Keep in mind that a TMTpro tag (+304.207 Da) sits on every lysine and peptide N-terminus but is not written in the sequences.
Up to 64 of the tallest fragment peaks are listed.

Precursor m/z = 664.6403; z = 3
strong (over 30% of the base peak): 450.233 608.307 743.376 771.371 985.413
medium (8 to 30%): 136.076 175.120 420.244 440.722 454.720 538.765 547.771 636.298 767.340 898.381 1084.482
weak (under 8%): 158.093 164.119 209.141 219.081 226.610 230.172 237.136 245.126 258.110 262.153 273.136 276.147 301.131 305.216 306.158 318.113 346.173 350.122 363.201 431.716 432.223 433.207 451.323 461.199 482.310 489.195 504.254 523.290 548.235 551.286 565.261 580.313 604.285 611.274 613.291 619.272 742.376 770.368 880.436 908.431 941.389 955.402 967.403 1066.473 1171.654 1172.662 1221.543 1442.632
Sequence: DMGYHVSMMADSTSR
Certainty: 99%
Modifications: only the fixed ones
Molecular formula: C75[13C]7H131N21[15N]2O28S3
Monoisotopic mass: 1990.8872 Da
Precursor mass error: +6.0 ppm
Share of listed intensity explained: 92%
Taxon: Mus musculus
Measured neutral mass: 1990.899 Da
Order taken from the database: none
Assignments: 136.076: Imm-Y; 158.093: y(1)-NH3; 175.120: y(1); 209.141: internal HV-CO; 219.081: internal SM; 237.136: internal HV; 245.126: y(2)-NH3; 262.153: y(2); 273.136: internal YH-CO; 301.131: internal YH; 305.216: intact tag; 318.113: internal MAD; 346.173: y(3)-NH3; 350.122: internal SMM; 363.201: y(3); 420.244: b(1); 432.223: y(4)-H2O; 433.207: y(4)-NH3; 450.233: y(4); 454.720: b(5)^2; 489.195: internal MGYH; 504.254: b(6)^2; 523.290: a(2); 538.765: b(7)-H2O^2; 547.771: b(7)^2; 548.235: y(5)-NH3; 551.286: b(2); 565.261: y(5); 580.313: a(3); 604.285: b(8)-H2O^2; 608.307: b(3); 611.274: y(11)^2; 613.291: b(8)^2; 619.272: y(6)-NH3; 636.298: y(6); 743.376: a(4); 767.340: y(7); 771.371: b(4); 880.436: a(5); 898.381: y(8); 908.431: b(5); 967.403: y(9)-H2O; 985.413: y(9); 1066.473: y(10)-H2O; 1084.482: y(10); 1221.543: y(11)

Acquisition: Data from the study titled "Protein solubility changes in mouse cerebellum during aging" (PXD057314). Sampled organism(s): Mus musculus. The sample: run type: fraction series; material: cerebellum; fraction: 64. Digestion was done with trypsin. Spectra were acquired by HCD fragmentation; the instrument was Orbitrap Exploris 480.